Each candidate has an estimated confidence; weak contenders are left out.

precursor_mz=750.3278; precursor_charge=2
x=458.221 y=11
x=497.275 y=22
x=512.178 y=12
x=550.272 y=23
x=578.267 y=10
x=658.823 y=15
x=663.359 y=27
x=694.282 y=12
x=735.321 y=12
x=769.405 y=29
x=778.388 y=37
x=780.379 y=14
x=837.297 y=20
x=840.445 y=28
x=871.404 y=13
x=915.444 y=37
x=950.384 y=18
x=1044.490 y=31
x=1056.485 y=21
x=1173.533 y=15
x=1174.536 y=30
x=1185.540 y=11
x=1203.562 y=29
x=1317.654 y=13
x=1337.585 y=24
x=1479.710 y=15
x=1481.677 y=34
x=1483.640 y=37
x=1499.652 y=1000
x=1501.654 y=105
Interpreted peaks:
- 550.272: y4
- 663.359: y5 +L
- 778.388: y6 +D
- 915.444: y7 +H
- 458.221: y7^2+
- 1044.490: y8 +E
- 1173.533: y9 +E
- 837.297: b6
- 950.384: b7 +L
- 578.267: y9-H2O^2+
- 1499.652: precursor
Suggested sequence: YYEEHDLPFMR (probable)
Formula: C69H94N16O20S
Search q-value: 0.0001
Protein's organism: Periconia digitata
Order not shown by the fragments: P8-R11

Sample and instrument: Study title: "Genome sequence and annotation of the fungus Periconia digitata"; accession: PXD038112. Biological source: Periconia digitata. The digesting enzyme was trypsin. The spectra were recorded on timsTOF Pro.